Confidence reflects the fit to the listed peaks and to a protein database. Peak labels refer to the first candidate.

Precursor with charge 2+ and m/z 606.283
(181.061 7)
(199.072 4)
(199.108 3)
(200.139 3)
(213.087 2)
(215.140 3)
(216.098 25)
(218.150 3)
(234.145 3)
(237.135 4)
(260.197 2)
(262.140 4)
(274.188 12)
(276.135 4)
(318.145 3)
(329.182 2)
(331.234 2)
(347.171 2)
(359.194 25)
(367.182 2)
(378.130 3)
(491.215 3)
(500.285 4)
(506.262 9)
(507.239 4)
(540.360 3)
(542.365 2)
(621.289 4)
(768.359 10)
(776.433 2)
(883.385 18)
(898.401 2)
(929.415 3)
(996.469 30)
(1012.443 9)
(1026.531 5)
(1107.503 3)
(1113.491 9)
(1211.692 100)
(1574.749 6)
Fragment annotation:
- 199.072: b2-NH3
- 216.098: b2
- 262.140: y2
- 329.182: b3
- 359.194: y3
- 378.130: int(DFD)
- 491.215: int(LDFD)
- 506.262: y4
- 621.289: y5
- 768.359: y6
- 883.385: y7
- 996.469: y8
- 1107.503: y9-NH3
ID: SQLDFDFPDK, very high
Modified residues: none; Explained intensity: 40%; Cleavages seen: 7 of 9; Protein: Transcriptional regulatory protein SIN3 (SIN3, P22579); Position in protein: 973-982; Residues whose order the peaks leave open: S1-Q2, D9-K10

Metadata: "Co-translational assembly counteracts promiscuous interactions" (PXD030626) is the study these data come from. Sample from Saccharomyces cerevisiae. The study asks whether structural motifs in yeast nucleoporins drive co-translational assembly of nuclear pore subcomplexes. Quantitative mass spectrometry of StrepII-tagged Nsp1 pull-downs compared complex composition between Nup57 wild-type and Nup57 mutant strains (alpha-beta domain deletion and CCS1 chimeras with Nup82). Experimental condition: material: affinity pull-down eluate. The sample was digested using trypsin. Measured on Orbitrap Fusion Lumos. Note that fragments of known charge are reported as if singly charged.